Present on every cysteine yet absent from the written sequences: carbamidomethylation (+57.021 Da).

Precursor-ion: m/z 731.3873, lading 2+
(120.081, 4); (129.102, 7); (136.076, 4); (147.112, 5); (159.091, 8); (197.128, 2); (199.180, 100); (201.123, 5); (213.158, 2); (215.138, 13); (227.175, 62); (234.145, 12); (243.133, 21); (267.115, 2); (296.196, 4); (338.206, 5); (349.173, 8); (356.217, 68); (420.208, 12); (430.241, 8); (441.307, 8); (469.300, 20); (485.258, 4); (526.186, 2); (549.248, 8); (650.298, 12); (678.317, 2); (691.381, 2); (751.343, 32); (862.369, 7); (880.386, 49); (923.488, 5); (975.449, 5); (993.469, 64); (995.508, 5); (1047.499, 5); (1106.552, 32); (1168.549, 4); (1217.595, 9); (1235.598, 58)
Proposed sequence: IIEILETTEADSK (confidence 99%)
Mass error: -0.7 ppm
Explained intensity: 90%
Backbone bonds with an ion: 11 of 12
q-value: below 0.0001
Protein match: CDK5RAP3-like protein (NEZAVI_LOCUS3026, A0A9P0E794)
Residues: 69-81
Stretches of unproven order: none
Explained peaks: 199.180 -> a_2, 356.217 -> b_3, 993.469 -> y_9, 227.175 -> b_2, 1235.598 -> y_11, 880.386 -> y_8, 751.343 -> y_7, 1106.552 -> y_10, 243.133 -> internal IE, 469.300 -> b_4, 215.138 -> internal IE-CO, 234.145 -> y_2, 420.208 -> y_4, 650.298 -> y_6, 1217.595 -> y_11-H2O, 549.248 -> y_5, 441.307 -> a_4, 349.173 -> y_3, 862.369 -> y_8-H2O, 129.102 -> y_1-H2O, 147.112 -> y_1, 338.206 -> b_3-H2O, 485.258 -> internal EILE

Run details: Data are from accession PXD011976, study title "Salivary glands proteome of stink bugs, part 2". Origin (species): Nezara viridula. Experimental condition: material: salivary glands; sex and stage: mature female; extract: soluble protein extract, trypsin digest. The digest was prepared with trypsin. The spectra were recorded on Q Exactive Plus.